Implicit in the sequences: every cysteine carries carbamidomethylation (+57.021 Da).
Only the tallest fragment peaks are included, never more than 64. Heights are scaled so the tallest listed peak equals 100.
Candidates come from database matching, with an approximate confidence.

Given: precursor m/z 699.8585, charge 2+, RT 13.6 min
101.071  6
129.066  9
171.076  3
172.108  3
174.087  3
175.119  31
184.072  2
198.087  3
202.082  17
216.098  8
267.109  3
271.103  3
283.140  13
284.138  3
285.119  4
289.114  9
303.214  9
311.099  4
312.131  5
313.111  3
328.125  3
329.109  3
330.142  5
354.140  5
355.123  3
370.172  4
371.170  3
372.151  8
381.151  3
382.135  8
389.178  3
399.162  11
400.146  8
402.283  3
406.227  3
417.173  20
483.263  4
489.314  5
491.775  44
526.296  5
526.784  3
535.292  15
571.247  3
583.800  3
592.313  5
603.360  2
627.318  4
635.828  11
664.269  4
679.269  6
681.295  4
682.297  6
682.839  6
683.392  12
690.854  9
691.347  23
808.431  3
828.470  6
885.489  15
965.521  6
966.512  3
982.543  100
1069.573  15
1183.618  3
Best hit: GASNSPGQPNSVKR
Match confidence: firm, 99%
PTMs: none | Share of listed intensity explained: 83% | Cleavages seen: 11 of 13 | Source protein: RNA-binding protein 25 (RBM25, P49756) | Position in protein: 673-686 | Protein's organism: Homo sapiens | Observed mass: 1397.702 Da | Peptide ends: one end was not made by the enzyme | Stretches of unproven order: G1-A2, Q8-P9
Ions assigned:
y1	175.119
y2	303.214
y3	402.283
y4	489.314
y5	603.360
y7	828.470
y8	885.489
y9	982.543
y9++	491.775
y10	1069.573
y10++	535.292
y11	1183.618
y11++	592.313
y12++	635.828
b2	129.066
b3	216.098
b4	330.142
b5	417.173
b7	571.247
y7-NH3++	406.227
y9-NH3	965.521
y9-NH3++	483.263
y11-NH3++	583.800
y12-NH3++	627.318
b3-H2O	198.087
b4-H2O	312.131
b4-NH3	313.111
b5-H2O	399.162
b5-NH3	400.146
b8-H2O	681.295
a2	101.071
a5	389.178
precursor-H2O++	690.854
precursor-NH3++	691.347
int(SN-CO)	174.087
int(SN-H2O)	184.072
int(SN)	202.082
int(SNS-H2O)	271.103
int(PGQ)	283.140
int(SNS)	289.114
int(SPGQ)	370.172
int(PNSVK)	526.296

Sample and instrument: Biological source: Homo sapiens. Recorded for this sample: treatment: bait: biotinylated LINC00955 RNA probe. Proteolysis: trypsin. Spectra were acquired by HCD fragmentation; the instrument was Q Exactive HF.